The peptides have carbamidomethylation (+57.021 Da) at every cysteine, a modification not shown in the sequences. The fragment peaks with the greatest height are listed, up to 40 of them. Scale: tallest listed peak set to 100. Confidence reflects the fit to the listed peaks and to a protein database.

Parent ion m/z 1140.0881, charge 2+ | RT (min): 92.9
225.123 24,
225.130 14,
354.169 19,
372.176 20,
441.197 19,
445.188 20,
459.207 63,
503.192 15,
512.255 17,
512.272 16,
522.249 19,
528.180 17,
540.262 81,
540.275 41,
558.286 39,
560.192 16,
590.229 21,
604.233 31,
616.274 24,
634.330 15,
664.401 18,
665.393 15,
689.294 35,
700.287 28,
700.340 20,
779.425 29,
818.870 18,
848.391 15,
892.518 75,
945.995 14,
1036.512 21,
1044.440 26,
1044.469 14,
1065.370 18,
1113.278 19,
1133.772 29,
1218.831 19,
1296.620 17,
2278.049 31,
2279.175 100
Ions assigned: 2279.175 (prec), 540.262 (b5-H2O), 892.518 (y7), 459.207 (b4), 779.425 (y6), 700.287 (b6-H2O), 225.123 (b2-H2O), 372.176 (b3), 354.169 (b3-H2O), 441.197 (b4-H2O), 664.401 (y5), 503.192 (int. VCQD), 945.995 (y16-NH3²⁺)
Candidate sequences:
* ELESVCQDVLTLLDQYLIK (confidence 90%)
Modifications: only the fixed ones; Elemental formula: C101H167N23O34S; Monoisotopic mass: 2278.1767 Da; Precursor mass error: -6.6 ppm; Explained intensity: 46%; Bonds covered: 5 of 18; Observed mass: 2278.162 Da; Residues the ladder does not order: E1-E3, V5-L12, Q15-K19

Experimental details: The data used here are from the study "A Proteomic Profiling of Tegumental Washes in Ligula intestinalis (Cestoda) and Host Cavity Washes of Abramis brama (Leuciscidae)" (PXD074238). Sample details: extract: PBS wash with protease inhibitors. The proteins were cleaved with trypsin. Tandem mass spectra were obtained on timsTOF Pro.